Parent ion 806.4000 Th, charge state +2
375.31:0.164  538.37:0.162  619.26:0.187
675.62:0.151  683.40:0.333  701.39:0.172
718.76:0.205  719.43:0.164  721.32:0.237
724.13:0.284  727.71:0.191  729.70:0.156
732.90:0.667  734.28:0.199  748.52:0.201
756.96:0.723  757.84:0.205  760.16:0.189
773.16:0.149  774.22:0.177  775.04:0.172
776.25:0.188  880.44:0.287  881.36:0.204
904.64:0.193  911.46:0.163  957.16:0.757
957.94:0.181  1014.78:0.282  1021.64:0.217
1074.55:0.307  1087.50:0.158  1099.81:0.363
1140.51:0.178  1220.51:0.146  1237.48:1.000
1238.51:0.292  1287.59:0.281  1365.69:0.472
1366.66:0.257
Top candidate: NPLSLEEQYYKVE
Estimated probability: 0.99
Lower-ranked matches: none found
Chemical formula: C73H110N16O25 | Calculated monoisotopic mass: 1610.7828 Da | Precursor mass error: +1.6 ppm | Explained intensity: 42% | Cleavages seen: 7 of 12 | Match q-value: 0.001 | Residues the ladder does not order: N1-L3, S4-L5, E6-Q8
Peaks accounted for:
ion	m/z
y3+	375.31
y4+	538.37
b11++ or y5-H2O+	683.40
y5+	701.39
b12++	732.90
b8+	911.46
b9+	1074.55
y8+	1087.50
b10-NH3+	1220.51
b10+	1237.48
b10+ iso1	1238.51
y10+	1287.59
b11+	1365.69
b11+ iso1	1366.66

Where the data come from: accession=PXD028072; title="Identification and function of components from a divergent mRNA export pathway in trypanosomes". Sampled organism(s): Trypanosoma cruzi Dm28c. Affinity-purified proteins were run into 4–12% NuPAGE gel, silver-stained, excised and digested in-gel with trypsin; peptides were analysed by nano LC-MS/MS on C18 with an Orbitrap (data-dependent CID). Experimental condition: strain: Dm28c; genotype: wild type. Proteolysis: trypsin. Instrument for these spectra: LTQ Orbitrap XL ETD. Fragments were measured at unit resolution, so match them within 0.5 m/z.